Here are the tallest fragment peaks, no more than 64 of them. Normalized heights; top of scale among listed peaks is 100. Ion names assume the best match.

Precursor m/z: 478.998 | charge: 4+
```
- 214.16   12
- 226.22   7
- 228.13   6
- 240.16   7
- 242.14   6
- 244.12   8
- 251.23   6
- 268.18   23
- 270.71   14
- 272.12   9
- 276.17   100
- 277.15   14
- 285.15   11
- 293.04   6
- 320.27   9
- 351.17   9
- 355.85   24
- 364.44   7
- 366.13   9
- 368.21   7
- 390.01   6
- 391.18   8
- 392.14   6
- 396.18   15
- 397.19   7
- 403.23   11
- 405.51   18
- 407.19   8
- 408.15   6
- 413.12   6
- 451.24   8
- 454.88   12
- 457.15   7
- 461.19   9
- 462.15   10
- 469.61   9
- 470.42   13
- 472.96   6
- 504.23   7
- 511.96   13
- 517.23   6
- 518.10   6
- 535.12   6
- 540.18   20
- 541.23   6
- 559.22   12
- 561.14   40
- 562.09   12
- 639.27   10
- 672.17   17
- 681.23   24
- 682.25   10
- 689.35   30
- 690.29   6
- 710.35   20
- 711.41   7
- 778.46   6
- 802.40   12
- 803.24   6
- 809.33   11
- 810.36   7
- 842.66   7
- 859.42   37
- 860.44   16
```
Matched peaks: 272.12: y2, 403.23: y3, 540.18: y4, 270.71: y4++, 639.27: y5, 320.27: y5++, 710.35: y6, 355.85: y6++, 809.33: y7, 454.88: y8++, 511.96: y9++, 244.12: b2, 407.19: b3, 535.12: b4, 268.18: b4++, 778.46: b6, 517.23: b4-H2O, 518.10: b4-NH3, 541.23: y4 M+1, 711.41: y6 M+1, 810.36: y7 M+1
Best candidate: DKYQDQLNVVAVHMPR (prob. 99%)
Elemental formula: C83H133N25O25S; Calculated monoisotopic mass: 1911.9625 Da; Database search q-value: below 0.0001; Protein match: Thiol-disulfide oxidoreductase YkuV (ykuV, O31699); Protein's organism: Bacillus subtilis; Observed mass: 1911.963 Da

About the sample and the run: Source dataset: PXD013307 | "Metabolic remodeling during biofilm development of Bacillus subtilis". This sample is of Bacillus subtilis subsp. subtilis NCIB 3610 = ATCC 6051 = DSM 10 origin. The protein sample was treated with trypsin for digestion. Fragment ions were generated by HCD. The fragment scans are low resolution (about ±0.5 m/z).